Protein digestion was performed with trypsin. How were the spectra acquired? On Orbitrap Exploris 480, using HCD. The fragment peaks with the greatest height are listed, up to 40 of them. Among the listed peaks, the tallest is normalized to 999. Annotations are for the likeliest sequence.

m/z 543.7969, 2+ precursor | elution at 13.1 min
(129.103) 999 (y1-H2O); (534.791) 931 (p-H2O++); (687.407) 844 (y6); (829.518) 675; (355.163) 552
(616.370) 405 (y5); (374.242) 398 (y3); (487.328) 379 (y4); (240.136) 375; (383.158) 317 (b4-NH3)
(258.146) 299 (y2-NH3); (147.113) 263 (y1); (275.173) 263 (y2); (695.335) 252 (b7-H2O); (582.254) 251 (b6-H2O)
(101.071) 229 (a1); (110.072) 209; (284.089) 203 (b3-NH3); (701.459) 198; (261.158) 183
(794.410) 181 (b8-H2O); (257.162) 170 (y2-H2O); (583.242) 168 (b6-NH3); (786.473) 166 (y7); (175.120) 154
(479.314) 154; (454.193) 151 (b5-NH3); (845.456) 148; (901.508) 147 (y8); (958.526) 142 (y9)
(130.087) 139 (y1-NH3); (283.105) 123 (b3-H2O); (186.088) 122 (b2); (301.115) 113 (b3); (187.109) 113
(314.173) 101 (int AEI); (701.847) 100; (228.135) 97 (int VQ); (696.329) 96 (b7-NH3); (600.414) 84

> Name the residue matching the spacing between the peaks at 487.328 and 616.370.
Subtraction gives 129.042, which matches the residue mass of glutamate (E) (129.043).

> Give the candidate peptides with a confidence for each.
QGDVAEIVQK
Reliability: secure, 99%

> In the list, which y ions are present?
y1, y2, y3, y4, y5, y6, y7, y8 and y9.

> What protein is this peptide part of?
NADH:ubiquinone reductase (H+-translocating) (DEACI_0615, A0A8S0WF70), residues 129 to 138.

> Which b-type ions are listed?
b2 and b3.